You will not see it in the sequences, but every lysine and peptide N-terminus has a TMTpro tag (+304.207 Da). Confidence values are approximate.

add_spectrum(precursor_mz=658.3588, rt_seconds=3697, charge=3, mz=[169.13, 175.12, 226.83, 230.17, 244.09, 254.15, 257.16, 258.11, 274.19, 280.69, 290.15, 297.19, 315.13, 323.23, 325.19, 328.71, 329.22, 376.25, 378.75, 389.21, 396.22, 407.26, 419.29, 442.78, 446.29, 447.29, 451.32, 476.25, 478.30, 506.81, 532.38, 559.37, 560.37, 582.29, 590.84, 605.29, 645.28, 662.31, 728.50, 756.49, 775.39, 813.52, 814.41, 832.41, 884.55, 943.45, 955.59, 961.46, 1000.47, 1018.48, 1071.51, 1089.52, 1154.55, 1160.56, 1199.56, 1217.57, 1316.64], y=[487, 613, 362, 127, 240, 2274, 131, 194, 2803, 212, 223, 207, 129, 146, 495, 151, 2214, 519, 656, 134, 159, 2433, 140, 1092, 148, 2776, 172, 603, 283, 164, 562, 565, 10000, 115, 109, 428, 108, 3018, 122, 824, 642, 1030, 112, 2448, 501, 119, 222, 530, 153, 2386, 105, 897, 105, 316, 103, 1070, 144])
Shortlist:
  AAIPVGAAGEGIGESDVR [very high, 99%]
Modifications: only the fixed ones
Chemical formula: C78[13C]7H142N22[15N]2O29
Calculated monoisotopic mass: 1972.0550 Da
Matched intensity: 79%
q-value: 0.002
Specificity: one end was not made by the enzyme
Residues whose order the peaks leave open: none
Fragment matches:
ion	m/z
b3	560.37
y6	662.31
y2	274.19
b2	447.29
y8	832.41
y10	1018.48
internal PVG	254.15
y13	1217.57
b6	813.52
y11	1089.52
b5	756.49
y7	775.39
y1	175.12
y4	476.25
a3	532.38
y9	961.46
b1	376.25
b7	884.55
internal PVGA	325.19
y5	605.29
y12	1160.56
internal GEG	244.09
b8	955.59
internal AGE	258.11
internal PVGAA	396.22
y10-H2O	1000.47
y14	1316.64
a2	419.29
y3	389.21
y2-NH3	257.16
internal AGEG	315.13
a5	728.50
y9-H2O	943.45
y8-H2O	814.41
y6-NH3	645.28
y11-H2O	1071.51
y13-H2O	1199.56

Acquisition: Enzymatic digestion was performed using trypsin. Data acquired on Orbitrap Fusion Lumos.